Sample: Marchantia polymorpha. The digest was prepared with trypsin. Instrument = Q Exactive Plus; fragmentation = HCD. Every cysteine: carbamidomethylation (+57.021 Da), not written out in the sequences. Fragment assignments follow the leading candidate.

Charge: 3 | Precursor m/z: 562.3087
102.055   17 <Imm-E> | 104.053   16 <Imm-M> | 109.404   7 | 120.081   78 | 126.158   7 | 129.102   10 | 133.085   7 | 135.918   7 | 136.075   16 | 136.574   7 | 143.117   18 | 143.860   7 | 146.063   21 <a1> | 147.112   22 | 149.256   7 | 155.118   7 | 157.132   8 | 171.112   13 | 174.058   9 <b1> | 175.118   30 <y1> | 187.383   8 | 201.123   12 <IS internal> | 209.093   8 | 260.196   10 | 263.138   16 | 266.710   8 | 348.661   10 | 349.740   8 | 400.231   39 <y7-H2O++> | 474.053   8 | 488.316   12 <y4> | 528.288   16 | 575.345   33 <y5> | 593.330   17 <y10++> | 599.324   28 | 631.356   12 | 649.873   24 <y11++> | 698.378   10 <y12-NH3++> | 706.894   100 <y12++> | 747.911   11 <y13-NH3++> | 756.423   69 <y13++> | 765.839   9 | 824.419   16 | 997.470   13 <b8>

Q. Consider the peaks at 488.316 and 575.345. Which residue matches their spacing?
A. The interval measures 87.029 and matches serine (S), residue mass 87.032.

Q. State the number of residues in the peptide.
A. The peptide has 14 residues.

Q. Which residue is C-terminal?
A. Arginine, R.

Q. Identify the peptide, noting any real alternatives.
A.
1. (ac)-MVNIRPDEISSIIR: 99%

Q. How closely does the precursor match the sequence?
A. A theoretical m/z of 562.3065 puts the error at +3.8 ppm.

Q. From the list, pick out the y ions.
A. y1, y4, y5, y10, y11, y12 and y13.